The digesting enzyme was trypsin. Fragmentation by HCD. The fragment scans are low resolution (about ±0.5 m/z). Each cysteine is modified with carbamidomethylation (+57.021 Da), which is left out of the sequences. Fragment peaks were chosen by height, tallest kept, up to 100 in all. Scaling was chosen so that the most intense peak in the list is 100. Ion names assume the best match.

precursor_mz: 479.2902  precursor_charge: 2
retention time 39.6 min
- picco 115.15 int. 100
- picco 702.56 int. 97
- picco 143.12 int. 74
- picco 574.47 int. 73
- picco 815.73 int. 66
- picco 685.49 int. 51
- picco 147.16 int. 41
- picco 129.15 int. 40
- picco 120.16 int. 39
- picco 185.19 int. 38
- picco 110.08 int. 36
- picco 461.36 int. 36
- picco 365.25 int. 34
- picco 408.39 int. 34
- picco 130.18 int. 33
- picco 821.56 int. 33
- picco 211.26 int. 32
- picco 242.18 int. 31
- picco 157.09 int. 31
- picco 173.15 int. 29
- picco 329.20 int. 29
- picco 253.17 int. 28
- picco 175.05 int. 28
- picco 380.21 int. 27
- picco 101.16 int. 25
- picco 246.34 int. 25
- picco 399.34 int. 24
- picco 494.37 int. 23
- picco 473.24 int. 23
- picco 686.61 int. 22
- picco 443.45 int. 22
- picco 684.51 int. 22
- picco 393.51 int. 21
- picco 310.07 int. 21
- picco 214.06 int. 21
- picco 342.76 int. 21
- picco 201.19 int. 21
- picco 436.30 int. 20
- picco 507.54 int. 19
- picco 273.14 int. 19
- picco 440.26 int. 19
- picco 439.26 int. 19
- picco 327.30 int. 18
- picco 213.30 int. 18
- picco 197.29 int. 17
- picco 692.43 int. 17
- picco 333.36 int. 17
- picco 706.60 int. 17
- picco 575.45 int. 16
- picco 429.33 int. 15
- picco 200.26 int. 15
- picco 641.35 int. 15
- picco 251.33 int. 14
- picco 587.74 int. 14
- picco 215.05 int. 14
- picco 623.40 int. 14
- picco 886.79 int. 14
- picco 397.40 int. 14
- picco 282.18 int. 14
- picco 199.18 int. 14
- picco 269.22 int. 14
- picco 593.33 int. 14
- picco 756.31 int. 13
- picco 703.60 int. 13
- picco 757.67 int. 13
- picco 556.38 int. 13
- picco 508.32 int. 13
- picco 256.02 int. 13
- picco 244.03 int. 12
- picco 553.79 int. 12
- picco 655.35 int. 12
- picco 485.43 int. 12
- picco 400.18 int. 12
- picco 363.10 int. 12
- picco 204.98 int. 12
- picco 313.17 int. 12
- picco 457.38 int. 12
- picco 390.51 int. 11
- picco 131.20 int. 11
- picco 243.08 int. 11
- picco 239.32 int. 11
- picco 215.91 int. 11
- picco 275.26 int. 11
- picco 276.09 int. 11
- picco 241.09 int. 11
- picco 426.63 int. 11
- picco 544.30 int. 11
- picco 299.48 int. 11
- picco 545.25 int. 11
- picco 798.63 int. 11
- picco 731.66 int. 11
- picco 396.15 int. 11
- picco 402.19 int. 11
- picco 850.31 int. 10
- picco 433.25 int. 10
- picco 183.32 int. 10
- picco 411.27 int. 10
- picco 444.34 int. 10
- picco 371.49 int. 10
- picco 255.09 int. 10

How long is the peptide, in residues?
9 residues in total.

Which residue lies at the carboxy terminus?
Lysine, symbol K.

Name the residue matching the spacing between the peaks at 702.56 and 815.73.
Delta = 113.17; match: leucine or isoleucine (L/I) (residue mass 113.08).

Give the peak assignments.
| m/z | ion |
|---|---|
| 115.15 | a2 |
| 129.15 | y1-H2O |
| 143.12 | b2 |
| 147.16 | y1 |
| 246.34 | y2 |
| 408.39 | y7++ |
| 473.24 | y4 |
| 485.43 | b5 |
| 574.47 | y5 |
| 575.45 | y5 M+1 |
| 702.56 | y6 |
| 703.60 | y6 M+1 |
| 815.73 | y7 |
| 886.79 | y8 |

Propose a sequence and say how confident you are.
AALQTNLVK
Match probability: 99%
Competing matches: -

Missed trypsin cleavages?
It has none.

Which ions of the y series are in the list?
y1, y2, y4, y5, y6, y7 and y8.

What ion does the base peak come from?
The identity of the m/z 115.15 peak is a2: the first 2 residues (AA), charge 1+, minus CO.